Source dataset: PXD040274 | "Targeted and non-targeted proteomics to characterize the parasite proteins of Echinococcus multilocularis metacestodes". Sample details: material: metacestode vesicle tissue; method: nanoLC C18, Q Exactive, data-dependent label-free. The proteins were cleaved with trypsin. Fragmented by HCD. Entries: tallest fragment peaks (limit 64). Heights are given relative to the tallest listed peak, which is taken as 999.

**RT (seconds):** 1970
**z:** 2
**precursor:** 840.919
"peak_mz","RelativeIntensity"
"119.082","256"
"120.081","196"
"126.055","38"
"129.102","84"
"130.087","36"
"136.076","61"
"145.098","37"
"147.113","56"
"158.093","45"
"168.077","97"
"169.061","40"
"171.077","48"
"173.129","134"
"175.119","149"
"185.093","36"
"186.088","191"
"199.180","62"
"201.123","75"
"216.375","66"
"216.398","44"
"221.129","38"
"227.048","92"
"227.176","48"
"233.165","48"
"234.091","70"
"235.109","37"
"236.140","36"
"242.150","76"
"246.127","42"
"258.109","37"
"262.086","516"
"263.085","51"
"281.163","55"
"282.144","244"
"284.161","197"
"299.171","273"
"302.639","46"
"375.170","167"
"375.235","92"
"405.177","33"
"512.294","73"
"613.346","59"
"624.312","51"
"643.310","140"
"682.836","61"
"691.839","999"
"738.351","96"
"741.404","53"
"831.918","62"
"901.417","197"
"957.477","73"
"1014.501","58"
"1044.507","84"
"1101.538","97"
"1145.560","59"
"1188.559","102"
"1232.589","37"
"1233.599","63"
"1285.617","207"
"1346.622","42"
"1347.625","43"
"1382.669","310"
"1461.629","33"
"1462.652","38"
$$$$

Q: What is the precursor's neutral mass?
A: The value is 1679.823 Da, the product of (m/z − 1.00728) and 2.

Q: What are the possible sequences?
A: QGLPPSSIYNSFSGAR
Match probability: 0.99

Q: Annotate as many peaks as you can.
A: 120.081 is F immonium | 136.076 is Y immonium | 158.093 is a2 | 168.077 is b2-H2O | 169.061 is b2-NH3 | 173.129 is int SI-CO | 175.119 is y1 | 185.093 is int PS | 186.088 is b2 | 201.123 is int SI | 235.109 is int SF | 281.163 is b3-H2O | 282.144 is b3-NH3 | 299.171 is b3 | 624.312 is y6 | 643.310 is y12^2 | 682.836 is y13-H2O^2 | 691.839 is y13^2 | 738.351 is y7 | 831.918 is prec-H2O^2 | 901.417 is y8 | 1014.501 is y9 | 1101.538 is y10 | 1188.559 is y11 | 1285.617 is y12 | 1382.669 is y13
Probably co-isolated: TC[Carbamidomethyl]IIFSSTFDNSTSSEQTHSLR [z=3] - 262.086 is b2 | 375.170 is b3 | 375.235 is y3 | 512.294 is y4 | 613.346 is y5 | 741.404 is y6 | 957.477 is y8 | 1044.507 is y9 | 1145.560 is y10 | 1232.589 is y11 | 1346.622 is y12